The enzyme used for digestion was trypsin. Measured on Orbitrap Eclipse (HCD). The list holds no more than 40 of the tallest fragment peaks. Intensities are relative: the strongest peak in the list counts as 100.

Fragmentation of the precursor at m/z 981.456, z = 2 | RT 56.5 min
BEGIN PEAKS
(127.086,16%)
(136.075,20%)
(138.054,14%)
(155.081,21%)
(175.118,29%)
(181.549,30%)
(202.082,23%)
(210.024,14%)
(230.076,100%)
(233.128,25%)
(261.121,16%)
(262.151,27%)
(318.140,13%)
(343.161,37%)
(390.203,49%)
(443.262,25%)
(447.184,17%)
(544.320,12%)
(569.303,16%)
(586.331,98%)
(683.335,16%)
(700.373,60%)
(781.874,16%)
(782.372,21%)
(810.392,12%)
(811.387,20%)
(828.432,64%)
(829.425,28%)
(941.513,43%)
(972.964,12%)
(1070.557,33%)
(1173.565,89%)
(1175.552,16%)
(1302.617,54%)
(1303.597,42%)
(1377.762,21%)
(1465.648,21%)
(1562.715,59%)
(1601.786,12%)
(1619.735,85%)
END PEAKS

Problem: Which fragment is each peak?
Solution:
* 175.118 = y1 +R
* 262.151 = y2 +S
* 390.203 = y4 +GA
* 586.331 = y6 +PV
* 700.373 = y7 +N
* 828.432 = y8 +Q
* 941.513 = y9 +I
* 1070.557 = y10 +E
* 1173.565 = y11 +C
* 1302.617 = y12 +E
* 1562.715 = y14 +PY
* 781.874 = y14++
* 1619.735 = y15 +G
* 230.076 = b2 +ND
* 343.161 = b3 +I
* 569.303 = y6-NH3
* 202.082 = a2
* 127.086 = internal GP-CO
* 155.081 = internal GP
* 233.128 = internal PY-CO
* 261.121 = internal PY
* 447.184 = internal GPYE
* 136.075 = imm(Y)
* 782.372 = y14++ isotope

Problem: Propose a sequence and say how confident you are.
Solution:
1. NDIGPYECEIQNPVGASR | 0.99